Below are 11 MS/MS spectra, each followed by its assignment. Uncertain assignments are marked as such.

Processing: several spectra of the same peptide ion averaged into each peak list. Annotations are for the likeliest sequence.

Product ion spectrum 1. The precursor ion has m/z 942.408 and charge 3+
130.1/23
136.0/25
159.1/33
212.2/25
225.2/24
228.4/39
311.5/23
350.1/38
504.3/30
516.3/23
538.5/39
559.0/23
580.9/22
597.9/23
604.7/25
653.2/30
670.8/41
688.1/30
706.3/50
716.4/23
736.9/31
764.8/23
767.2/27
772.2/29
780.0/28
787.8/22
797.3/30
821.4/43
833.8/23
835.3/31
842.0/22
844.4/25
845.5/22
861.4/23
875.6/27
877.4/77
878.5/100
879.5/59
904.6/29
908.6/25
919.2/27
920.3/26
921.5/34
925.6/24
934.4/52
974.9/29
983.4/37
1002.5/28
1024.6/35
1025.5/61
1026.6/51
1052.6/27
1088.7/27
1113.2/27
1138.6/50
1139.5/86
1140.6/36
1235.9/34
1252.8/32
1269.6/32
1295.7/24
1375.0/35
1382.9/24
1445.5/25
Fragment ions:
m/z 136.0: imm. Y
m/z 159.1: imm. W
m/z 350.1: b(2)
m/z 706.3: y(6)
m/z 716.4: b(6)
m/z 787.8: b(13)^2
m/z 844.4: b(7) or b(14)^2
m/z 877.4: y(8)
m/z 974.9: b(16)^2
m/z 1002.5: a(8)
m/z 1024.6: y(9)
m/z 1138.6: y(10)
m/z 1445.5: b(12)
Suggested sequence: YWHDGGQWNDDAELNFGNGNFNVR (confidence 0.55); alternatively YWHNGGQWNDDAELNFGN[Deamidated]GNFNVR (confidence 0.20); alternatively YWHN[Deamidated]GGQWNDDAELNFGNGNFNVR (confidence 0.10)

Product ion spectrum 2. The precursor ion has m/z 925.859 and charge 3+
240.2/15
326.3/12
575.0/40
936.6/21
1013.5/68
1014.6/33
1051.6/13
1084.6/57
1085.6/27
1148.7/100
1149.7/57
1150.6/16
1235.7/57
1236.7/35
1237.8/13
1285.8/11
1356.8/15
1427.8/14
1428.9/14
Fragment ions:
m/z 326.3: b(3)-18
m/z 575.0: y(11)^2
m/z 936.6: y(9)
m/z 1013.5: b(9)
m/z 1014.6: b(9) M+1
m/z 1051.6: y(10)
m/z 1148.7: y(11)
m/z 1149.7: y(11) M+1
m/z 1235.7: y(12)
m/z 1236.7: y(12) M+1
m/z 1356.8: b(12)
m/z 1427.8: b(13)
m/z 1428.9: b(13) M+1
Suggested sequence: VMIPL[Label:13C(6)]KPEVDIDALSPDLNAL[Label:13C(6)]TAISK (confidence 0.90)
Cleavages seen: 7 of 25
From protein: Uncharacterized isomerase YddE (yddE, P37757)
Residues: 164-189

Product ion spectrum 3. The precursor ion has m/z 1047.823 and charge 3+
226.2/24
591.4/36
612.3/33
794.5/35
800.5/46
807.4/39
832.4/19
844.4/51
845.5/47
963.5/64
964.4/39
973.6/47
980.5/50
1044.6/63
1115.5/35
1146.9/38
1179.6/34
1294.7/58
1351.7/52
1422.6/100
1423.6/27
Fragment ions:
m/z 226.2: y(2)-18
m/z 591.4: y(5)
m/z 807.4: b(7)
m/z 963.5: b(9)
m/z 964.4: b(9) M+1
m/z 1179.6: y(11)
m/z 1294.7: y(12)
m/z 1351.7: y(13)
m/z 1422.6: y(14)
m/z 1423.6: y(14) M+1
Suggested sequence: TQFM[Oxidation]GPEGVGNASLSNIAGDAAEGM[Oxidation]LVTM[Oxidation]PK (confidence 0.60)

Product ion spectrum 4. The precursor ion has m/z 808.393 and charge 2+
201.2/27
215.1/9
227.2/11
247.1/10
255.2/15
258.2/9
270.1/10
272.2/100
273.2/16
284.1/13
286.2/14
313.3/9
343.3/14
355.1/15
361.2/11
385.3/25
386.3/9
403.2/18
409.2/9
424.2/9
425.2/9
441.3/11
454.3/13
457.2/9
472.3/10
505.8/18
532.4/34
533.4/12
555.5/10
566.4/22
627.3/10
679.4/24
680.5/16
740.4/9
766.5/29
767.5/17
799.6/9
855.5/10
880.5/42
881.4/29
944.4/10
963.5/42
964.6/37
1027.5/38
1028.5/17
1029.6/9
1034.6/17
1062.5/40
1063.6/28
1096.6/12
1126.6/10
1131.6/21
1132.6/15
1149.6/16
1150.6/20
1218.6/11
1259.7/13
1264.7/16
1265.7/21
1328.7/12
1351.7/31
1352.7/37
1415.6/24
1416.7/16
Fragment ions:
m/z 201.2: b(2)
m/z 255.2: y(2)-17
m/z 270.1: b(3)-18
m/z 272.2: y(2)
m/z 385.3: y(3)
m/z 386.3: y(3) M+1
m/z 403.2: b(4)
m/z 472.3: b(5)-18
m/z 532.4: y(4)
m/z 533.4: y(4) M+1
m/z 679.4: y(5)
m/z 766.5: y(6)
m/z 767.5: y(6) M+1
m/z 799.6: precursor-18^2
m/z 880.5: y(7)
m/z 881.4: y(7) M+1
m/z 1027.5: y(8)
m/z 1028.5: y(8) M+1
m/z 1126.6: y(9)
m/z 1328.7: y(11)
m/z 1415.6: y(12)
m/z 1416.7: y(12) M+1
Suggested sequence: VTSN[Deamidated]SVM[Oxidation]NSFFIPR (confidence 0.99)
Cleavages seen: 11 of 13
From protein: Cytochrome bo(3) ubiquinol oxidase subunit 2 (cyoA, P0ABJ1)
Residues: 165-178

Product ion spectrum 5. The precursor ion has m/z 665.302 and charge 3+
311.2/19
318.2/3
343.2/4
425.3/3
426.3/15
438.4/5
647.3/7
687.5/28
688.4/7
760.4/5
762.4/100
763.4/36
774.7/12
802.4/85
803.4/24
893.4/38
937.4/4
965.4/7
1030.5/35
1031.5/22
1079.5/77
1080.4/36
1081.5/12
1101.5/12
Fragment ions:
m/z 647.3: b(5)
m/z 762.4: b(6)
m/z 763.4: b(6) M+1
m/z 893.4: b(7)
m/z 1030.5: y(9)
m/z 1031.5: y(9) M+1
m/z 1079.5: b(9)
m/z 1080.4: b(9) M+1
m/z 1101.5: y(10)
Suggested sequence: YRPETDMADL[Label:13C(6)]DNFDSAK (confidence 0.90)
Cleavages seen: 5 of 16
From protein: Lysine--tRNA ligase (lysS, P0A8N3)
Residues: 336-352

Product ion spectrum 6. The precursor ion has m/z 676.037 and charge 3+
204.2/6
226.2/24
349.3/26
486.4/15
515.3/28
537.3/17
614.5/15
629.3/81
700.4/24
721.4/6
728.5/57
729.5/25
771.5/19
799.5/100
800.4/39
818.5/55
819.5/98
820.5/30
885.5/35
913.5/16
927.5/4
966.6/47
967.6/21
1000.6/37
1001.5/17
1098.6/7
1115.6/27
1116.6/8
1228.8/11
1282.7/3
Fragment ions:
m/z 515.3: b(4)
m/z 614.5: y(11)^2
m/z 629.3: b(5)
m/z 700.4: a(6)
m/z 728.5: b(6)
m/z 729.5: b(6) M+1
m/z 771.5: a(7)
m/z 799.5: b(7)
m/z 800.4: b(7) M+1
m/z 885.5: y(8)
m/z 1000.6: y(9)
m/z 1001.5: y(9) M+1
m/z 1282.7: b(12)-17
Suggested sequence: RNMINVALNN[Deamidated]GTL[Label:13C(6)]QHPVK (confidence 0.90)
Cleavages seen: 6 of 17
From protein: Small ribosomal subunit protein uS5 (rpsE, P0A7W1)
Residues: 69-86

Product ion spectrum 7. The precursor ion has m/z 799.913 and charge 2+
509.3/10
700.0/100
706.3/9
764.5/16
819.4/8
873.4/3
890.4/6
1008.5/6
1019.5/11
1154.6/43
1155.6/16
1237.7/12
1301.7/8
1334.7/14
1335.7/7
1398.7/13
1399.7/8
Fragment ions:
m/z 509.3: y(4)
m/z 700.0: y(12)^2
m/z 706.3: b(6)
m/z 764.5: y(7)
m/z 1019.5: b(9)
m/z 1154.6: y(10)
m/z 1155.6: y(10) M+1
m/z 1301.7: y(11)
m/z 1398.7: y(12)
m/z 1399.7: y(12) M+1
Suggested sequence: TVPM[Oxidation]FNEALAEL[Label:13C(6)]NK (confidence 0.99)
Cleavages seen: 7 of 13
From protein: Small ribosomal subunit protein uS2 (rpsB, P0A7V0)
Residues: 46-59

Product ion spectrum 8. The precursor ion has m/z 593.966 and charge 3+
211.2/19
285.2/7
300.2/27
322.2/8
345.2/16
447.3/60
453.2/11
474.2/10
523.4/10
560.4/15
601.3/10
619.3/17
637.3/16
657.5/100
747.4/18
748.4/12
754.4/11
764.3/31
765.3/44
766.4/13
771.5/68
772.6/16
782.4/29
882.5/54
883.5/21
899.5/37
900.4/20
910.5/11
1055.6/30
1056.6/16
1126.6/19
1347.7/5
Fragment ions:
m/z 474.2: b(5)-17
m/z 560.4: y(4)
m/z 637.3: b(6)-17 or y(11)-17^2
m/z 657.5: y(5)
m/z 754.4: y(6)-17
m/z 764.3: b(8)-18
m/z 771.5: y(6)
m/z 772.6: y(6) M+1
m/z 782.4: b(8)
m/z 882.5: y(7)-17
m/z 883.5: y(7)-17 M+1
m/z 899.5: y(7)
m/z 900.4: y(7) M+1
m/z 1055.6: y(9)
m/z 1056.6: y(9) M+1
m/z 1126.6: y(10)
Suggested sequence: SMNTGYAGVQNPL[Label:13C(6)]FFK (confidence 0.90)
Cleavages seen: 7 of 15
From protein: NAD(P) transhydrogenase subunit beta (pntB, P0AB67)
Residues: 426-441

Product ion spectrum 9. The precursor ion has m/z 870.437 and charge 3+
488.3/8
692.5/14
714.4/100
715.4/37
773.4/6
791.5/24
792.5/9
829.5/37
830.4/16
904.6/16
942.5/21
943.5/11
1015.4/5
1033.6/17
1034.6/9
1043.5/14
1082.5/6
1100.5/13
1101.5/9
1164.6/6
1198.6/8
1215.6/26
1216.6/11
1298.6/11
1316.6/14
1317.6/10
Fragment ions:
m/z 488.3: y(4)
m/z 692.5: b(6)
m/z 714.4: y(6)
m/z 715.4: y(6) M+1
m/z 773.4: b(7)-18
m/z 791.5: b(7)
m/z 792.5: b(7) M+1
m/z 829.5: y(7)
m/z 830.4: y(7) M+1
m/z 904.6: b(8)
m/z 942.5: y(8)
m/z 943.5: y(8) M+1
m/z 1033.6: b(9)
m/z 1034.6: b(9) M+1
m/z 1043.5: y(9)
m/z 1082.5: y(10)-18
m/z 1100.5: y(10)
m/z 1101.5: y(10) M+1
m/z 1164.6: b(10)
m/z 1198.6: y(11)-17
m/z 1215.6: y(11)
m/z 1216.6: y(11) M+1
m/z 1316.6: y(12)
m/z 1317.6: y(12) M+1
Suggested sequence: TDLDKL[Label:13C(6)]VIEMETN[Deamidated]GTIDPEEAIR (confidence 0.99)
Cleavages seen: 13 of 22
From protein: DNA-directed RNA polymerase subunit alpha (rpoA, P0A7Z4)
Residues: 196-218

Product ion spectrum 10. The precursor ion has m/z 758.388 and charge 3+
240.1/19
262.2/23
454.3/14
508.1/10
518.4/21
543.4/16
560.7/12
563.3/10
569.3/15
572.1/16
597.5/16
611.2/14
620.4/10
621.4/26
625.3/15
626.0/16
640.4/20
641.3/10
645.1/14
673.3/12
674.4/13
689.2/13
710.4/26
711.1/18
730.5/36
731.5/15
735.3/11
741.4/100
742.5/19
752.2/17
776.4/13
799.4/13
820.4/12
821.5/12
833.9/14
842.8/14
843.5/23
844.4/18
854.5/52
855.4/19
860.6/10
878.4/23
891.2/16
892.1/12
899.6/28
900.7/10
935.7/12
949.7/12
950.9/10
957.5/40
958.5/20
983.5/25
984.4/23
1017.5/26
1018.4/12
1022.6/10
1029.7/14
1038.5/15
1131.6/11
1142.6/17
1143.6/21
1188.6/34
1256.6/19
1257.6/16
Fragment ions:
m/z 518.4: b(4)
m/z 543.4: b(9)^2
m/z 563.3: y(5)
m/z 572.1: b(10)^2
m/z 710.4: b(12)^2
m/z 730.5: b(6)
m/z 731.5: b(6) M+1
m/z 735.3: y(7)
m/z 820.4: b(14)^2
m/z 843.5: b(7)
m/z 854.5: y(8)
m/z 855.4: y(8) M+1
m/z 878.4: y(16)^2
m/z 957.5: b(8)
m/z 958.5: b(8) M+1
m/z 1017.5: y(9)
m/z 1018.4: y(9) M+1
m/z 1131.6: y(10)
m/z 1142.6: b(10)
m/z 1188.6: y(11)
m/z 1256.6: b(11)
m/z 1257.6: b(11) M+1
Suggested sequence: VVYRPDINQGNYL[Label:13C(6)]TAN[Deamidated]DVSK (confidence 0.99)
Cleavages seen: 11 of 19
From protein: Outer membrane protein assembly factor BamE (bamE, P0A937)
Residues: 26-45

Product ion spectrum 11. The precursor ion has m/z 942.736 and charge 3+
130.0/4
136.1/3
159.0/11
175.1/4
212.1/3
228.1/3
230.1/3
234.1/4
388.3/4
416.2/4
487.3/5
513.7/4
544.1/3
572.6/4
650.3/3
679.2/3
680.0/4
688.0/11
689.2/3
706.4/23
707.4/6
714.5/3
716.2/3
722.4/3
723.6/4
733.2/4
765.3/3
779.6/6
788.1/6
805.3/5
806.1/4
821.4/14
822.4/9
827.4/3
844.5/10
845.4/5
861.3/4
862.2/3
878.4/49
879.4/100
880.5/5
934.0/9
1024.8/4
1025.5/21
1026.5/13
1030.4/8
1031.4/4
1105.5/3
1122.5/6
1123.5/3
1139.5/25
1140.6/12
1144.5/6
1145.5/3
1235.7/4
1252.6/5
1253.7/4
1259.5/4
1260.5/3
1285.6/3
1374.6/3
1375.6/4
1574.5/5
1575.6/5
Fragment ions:
m/z 159.0: imm. W
m/z 175.1: y(1)
m/z 388.3: y(3)
m/z 487.3: b(3)
m/z 688.0: b(11)^2
m/z 706.4: y(6)
m/z 707.4: y(6) M+1
m/z 716.2: b(6)
m/z 821.4: y(7)
m/z 822.4: y(7) M+1
m/z 827.4: b(7)-17
m/z 844.5: b(14)^2
m/z 878.4: y(8)
m/z 1025.5: y(9)
m/z 1026.5: y(9) M+1
m/z 1030.4: b(8)
m/z 1031.4: b(8) M+1
m/z 1122.5: y(10)-17
m/z 1123.5: y(10)-17 M+1
m/z 1139.5: y(10)
m/z 1140.6: y(10) M+1
m/z 1144.5: b(9)
m/z 1145.5: b(9) M+1
m/z 1235.7: y(11)-17
m/z 1252.6: y(11)
m/z 1253.7: y(11) M+1
m/z 1259.5: b(10)
m/z 1260.5: b(10) M+1
m/z 1374.6: b(11)
m/z 1574.5: b(13)
m/z 1575.6: b(13) M+1
Suggested sequence: YWHN[Deamidated]GGQWNDDAELNFGN[Deamidated]GNFNVR (confidence 0.65); alternatively YWHN[Deamidated]GGQWNDDAELNFGNGN[Deamidated]FNVR (confidence 0.25)

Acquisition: Sample from Escherichia coli. Fragmentation type: HCD. MS2 resolution: low (0.5 m/z tolerance).